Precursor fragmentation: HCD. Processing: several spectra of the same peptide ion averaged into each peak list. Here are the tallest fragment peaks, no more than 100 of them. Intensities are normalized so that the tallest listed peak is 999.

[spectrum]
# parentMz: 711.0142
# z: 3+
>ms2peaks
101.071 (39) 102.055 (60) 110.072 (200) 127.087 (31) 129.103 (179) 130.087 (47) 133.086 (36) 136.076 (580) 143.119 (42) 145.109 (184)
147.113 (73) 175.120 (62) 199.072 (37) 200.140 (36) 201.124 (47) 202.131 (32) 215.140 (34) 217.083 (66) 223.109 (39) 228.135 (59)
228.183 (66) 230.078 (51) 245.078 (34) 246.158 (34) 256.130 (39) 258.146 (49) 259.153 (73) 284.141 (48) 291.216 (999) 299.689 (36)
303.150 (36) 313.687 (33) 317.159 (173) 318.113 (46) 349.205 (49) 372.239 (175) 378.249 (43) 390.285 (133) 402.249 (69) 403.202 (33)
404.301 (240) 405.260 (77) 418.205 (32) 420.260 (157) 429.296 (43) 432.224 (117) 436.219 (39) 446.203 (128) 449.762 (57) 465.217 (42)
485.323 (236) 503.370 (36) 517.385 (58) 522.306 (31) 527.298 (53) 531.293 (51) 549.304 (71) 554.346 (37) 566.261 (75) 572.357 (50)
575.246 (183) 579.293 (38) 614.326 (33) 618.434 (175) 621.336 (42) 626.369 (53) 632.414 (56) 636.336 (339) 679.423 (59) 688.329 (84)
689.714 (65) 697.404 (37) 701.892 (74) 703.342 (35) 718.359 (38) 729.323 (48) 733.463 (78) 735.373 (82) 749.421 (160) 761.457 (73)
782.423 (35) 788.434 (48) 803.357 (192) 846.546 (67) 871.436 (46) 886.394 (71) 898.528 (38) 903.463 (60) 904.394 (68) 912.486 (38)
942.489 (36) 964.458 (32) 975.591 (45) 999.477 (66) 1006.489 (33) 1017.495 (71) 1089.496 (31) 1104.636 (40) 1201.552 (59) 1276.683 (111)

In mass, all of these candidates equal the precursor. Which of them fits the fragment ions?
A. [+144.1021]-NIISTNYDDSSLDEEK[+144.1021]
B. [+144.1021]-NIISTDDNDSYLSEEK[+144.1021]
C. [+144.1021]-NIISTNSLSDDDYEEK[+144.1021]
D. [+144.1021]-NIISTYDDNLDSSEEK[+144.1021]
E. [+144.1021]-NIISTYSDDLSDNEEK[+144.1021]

Option B: [+144.1021]-NIISTDDNDSYLSEEK[+144.1021]. Ion types: b and y; matched: 7 for A, 13 for B, 7 for C, 8 for D and 7 for E.

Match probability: 0.99
Marked peaks: 102.055 [E immonium], 136.076 [Y immonium], 145.109 [intact tag], 259.153 [b1], 291.216 [y1], 372.239 [b2], 402.249 [y2-H2O], 420.260 [y2], 485.323 [b3], 531.293 [y3-H2O], 549.304 [y3], 554.346 [b4-H2O], 572.357 [b4], 636.336 [y4], 749.421 [y5], 788.434 [b6], 903.463 [b7], 912.486 [y6], 1017.495 [b8], 1201.552 [b10-H2O]